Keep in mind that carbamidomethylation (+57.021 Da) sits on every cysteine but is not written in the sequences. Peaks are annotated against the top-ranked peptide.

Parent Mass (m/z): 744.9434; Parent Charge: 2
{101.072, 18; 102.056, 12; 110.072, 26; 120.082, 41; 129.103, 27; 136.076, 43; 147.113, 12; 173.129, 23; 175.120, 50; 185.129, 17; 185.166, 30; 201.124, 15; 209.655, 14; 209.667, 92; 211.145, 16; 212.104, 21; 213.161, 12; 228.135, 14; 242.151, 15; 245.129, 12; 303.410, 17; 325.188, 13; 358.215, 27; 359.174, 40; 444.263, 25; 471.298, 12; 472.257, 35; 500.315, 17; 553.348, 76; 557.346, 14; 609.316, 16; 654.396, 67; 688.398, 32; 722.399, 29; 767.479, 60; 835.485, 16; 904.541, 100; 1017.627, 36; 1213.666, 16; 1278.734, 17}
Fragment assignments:
110.072: imm H
120.082: imm F
175.120: y1
185.129: internal-AI
211.145: b2
212.104: internal-PN
325.188: b3
359.174: internal-PNF
444.263: y8-NH3^2+
472.257: b4
500.315: y9-H2O^2+
553.348: y5
609.316: internal-PNFLH
654.396: y6
688.398: y12^2+
722.399: b6
767.479: y7
835.485: b7
904.541: y8
1017.627: y9
1278.734: y11
Candidate: IPNFLHLTPPAIR (firm)
Mods: none | Error: +7.4 ppm | Explained intensity: 64% | Backbone bonds with an ion: 9 of 12 | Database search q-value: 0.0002 | Source protein: LD06441p (mRpS35, Q9VZX6) | Location: 120-132 | Order not shown by the fragments: P9-I12

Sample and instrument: Sample from Drosophila melanogaster. Larvae grown on holidic food with light or isotope-labelled serine; total larval proteins reduced, alkylated, trypsin-digested, desalted on C18; LC-MS/MS on Q Exactive HF. Proteolytic enzyme: trypsin. Fragmented using HCD.